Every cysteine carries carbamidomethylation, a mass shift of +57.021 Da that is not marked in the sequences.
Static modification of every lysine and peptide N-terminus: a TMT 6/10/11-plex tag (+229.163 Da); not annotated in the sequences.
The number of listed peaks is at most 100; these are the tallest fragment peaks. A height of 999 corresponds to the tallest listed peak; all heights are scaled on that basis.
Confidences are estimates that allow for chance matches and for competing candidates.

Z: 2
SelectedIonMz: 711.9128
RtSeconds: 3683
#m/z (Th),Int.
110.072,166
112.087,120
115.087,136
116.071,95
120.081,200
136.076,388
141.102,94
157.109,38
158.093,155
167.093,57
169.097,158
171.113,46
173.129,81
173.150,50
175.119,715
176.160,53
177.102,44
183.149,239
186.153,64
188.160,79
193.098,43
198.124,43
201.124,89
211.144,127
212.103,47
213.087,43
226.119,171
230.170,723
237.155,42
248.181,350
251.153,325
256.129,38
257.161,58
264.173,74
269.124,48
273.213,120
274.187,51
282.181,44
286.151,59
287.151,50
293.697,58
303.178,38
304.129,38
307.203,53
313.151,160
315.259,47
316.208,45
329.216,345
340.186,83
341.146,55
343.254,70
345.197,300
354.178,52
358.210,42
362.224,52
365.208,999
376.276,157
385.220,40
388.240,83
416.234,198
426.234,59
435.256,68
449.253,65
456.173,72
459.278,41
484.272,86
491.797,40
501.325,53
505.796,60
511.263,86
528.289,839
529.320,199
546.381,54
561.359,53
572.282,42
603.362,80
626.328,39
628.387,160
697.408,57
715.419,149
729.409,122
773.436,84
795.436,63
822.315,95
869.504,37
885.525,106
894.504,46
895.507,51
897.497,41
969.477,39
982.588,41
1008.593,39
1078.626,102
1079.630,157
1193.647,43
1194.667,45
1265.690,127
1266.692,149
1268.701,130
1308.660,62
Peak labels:
175.12,y1
274.19,y2
795.44,y7
894.50,y8
1078.63,y10
345.20,b1
416.23,b2
529.32,b3
628.39,b4
715.42,b5
885.53,b7
157.11,y1-H2O
158.09,y1-NH3
257.16,y2-NH3
358.21,y3-NH3
697.41,b5-H2O
388.24,a2
501.33,a3
112.09,imm. R-NH3
136.08,imm. Y
230.17,intact tag
895.51,y8 isotope
Sequence: DALVSLGYTVR (prob. 0.99)
Modifications: only the fixed ones; Elemental formula: C61[13C]4H108N15[15N]O19; Mass error: +2.1 ppm; Backbone bonds with an ion: 8 of 10; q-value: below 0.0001; Taxon: Synechococcus elongatus; Stretches of unproven order: L6-G7, Y8-T9

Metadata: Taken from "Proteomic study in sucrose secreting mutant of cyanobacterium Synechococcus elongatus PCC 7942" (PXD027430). Organism of origin: Synechococcus elongatus PCC 7942 = FACHB-805. Sample details: strain: PCC 7942. The digest was prepared with trypsin. Measurements were performed with Q Exactive HF as the instrument.